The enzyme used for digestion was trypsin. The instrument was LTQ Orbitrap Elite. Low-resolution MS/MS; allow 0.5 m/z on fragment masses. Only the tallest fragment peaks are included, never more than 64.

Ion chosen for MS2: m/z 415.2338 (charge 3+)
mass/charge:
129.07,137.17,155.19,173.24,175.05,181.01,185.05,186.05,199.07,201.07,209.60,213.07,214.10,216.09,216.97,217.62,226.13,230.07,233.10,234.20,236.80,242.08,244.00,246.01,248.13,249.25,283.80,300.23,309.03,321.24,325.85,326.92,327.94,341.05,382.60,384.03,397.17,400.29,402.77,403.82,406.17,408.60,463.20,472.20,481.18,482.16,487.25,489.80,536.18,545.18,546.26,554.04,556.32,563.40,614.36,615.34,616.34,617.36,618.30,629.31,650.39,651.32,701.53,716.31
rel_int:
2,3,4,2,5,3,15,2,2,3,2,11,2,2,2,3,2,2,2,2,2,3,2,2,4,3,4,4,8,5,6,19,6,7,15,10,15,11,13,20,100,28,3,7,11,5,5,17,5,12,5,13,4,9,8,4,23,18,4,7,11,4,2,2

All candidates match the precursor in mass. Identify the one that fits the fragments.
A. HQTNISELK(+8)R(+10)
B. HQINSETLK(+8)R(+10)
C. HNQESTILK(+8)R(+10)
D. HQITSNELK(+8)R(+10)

Answer: A, HQTNISELK(+8)R(+10).

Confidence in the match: very high, 99%
What each peak is: 185.05 y(1), 248.13 b(2)-H2O, 321.24 y(2), 325.85 y(5)(2+), 326.92 y(8)(3+), 382.60 y(6)(2+), 397.17 b(7)-NH3(2+) or b(7)-H2O(2+), 406.17 b(7)(2+), 463.20 b(4)-H2O, 481.18 b(4), 482.16 b(4) 13C, 489.80 y(8)(2+), 554.04 y(9)(2+), 563.40 y(4), 650.39 y(5), 651.32 y(5) 13C